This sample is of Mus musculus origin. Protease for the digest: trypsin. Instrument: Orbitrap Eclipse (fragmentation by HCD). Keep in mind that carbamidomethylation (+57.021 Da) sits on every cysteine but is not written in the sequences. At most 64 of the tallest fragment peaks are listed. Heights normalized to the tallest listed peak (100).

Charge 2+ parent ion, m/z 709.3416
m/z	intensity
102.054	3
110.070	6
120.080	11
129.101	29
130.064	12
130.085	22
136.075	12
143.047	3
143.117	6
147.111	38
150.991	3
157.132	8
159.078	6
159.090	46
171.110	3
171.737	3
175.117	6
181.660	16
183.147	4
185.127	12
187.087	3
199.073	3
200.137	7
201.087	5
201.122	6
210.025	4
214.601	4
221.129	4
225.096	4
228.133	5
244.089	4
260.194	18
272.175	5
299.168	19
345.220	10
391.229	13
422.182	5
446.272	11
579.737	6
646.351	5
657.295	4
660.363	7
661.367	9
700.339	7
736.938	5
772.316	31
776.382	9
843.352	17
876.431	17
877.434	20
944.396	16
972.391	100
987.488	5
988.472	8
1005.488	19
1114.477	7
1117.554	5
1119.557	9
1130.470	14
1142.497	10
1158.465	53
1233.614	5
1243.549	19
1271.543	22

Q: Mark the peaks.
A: 972.391: b8, 1158.465: b9, 159.090: imm. W, 147.111: y1, 772.316: b6, 129.101: y1-H2O, 1271.543: b10, 130.085: y1-NH3, 260.194: y2, 843.352: b7, 944.396: a8, 136.075: imm. Y, 446.272: y3, 700.339: precursor-H2O++, 579.737: b9++, 646.351: y5, 422.182: b7++, 201.087: internal AE, 657.295: b5, 102.054: imm. E

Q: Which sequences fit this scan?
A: (pyro)-QPYREDAEWLK (confidence 99%)
Further peaks fit a co-eluting peptide: IANLQTDLSDGLR (2+, m/z 708.38): 175.117: y1, 185.127: b2, 299.168: b3, 345.220: y3, 660.363: y6, 876.431: y8